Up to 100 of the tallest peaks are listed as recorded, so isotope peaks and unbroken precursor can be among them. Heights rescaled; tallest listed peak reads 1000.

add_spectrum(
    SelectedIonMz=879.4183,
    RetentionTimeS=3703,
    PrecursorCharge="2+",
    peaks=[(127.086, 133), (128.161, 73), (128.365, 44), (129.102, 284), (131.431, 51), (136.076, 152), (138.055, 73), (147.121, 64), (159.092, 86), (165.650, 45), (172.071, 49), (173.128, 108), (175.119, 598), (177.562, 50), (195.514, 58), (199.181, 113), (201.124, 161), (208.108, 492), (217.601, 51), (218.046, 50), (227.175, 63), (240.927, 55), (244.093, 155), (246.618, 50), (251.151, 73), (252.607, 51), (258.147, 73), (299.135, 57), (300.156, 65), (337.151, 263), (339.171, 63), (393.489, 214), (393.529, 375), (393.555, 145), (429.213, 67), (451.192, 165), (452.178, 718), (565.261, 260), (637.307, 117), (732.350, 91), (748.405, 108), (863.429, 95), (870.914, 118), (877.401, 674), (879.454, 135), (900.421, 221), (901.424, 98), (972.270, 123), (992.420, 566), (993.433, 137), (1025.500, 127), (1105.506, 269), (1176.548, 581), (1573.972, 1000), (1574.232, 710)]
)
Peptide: QPQDIAIDWIQC(cam)DR, 90%
Modified residues: carbamidomethylation on C12 | Elemental formula: C75H116N22O25S | Theoretical neutral mass: 1756.8203 Da | Error: +1.0 ppm | Explained intensity: 47% | Bonds covered: 5 of 13 | Source protein: FHA domain-containing protein (A0A5K4F323) | Residues: 324-337 | Species: Schistosoma mansoni
Identified fragments: 452.178 = b4-NH3, 877.401 = y6, 175.119 = y1, 1176.548 = y9, 992.420 = y7, 208.108 = b2-H2O, 1105.506 = y8, 337.151 = b3-NH3, 565.261 = b5-NH3, 451.192 = b4-H2O, 244.093 = int QD, 748.405 = b7-H2O, 863.429 = b8-H2O, 159.092 = W immonium, 300.156 = int DIA

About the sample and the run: Source organism: Schistosoma mansoni. Conditions of this sample: material: esophageal fragment; time: adult, 45 days after mouse infection. Digestion protease: trypsin.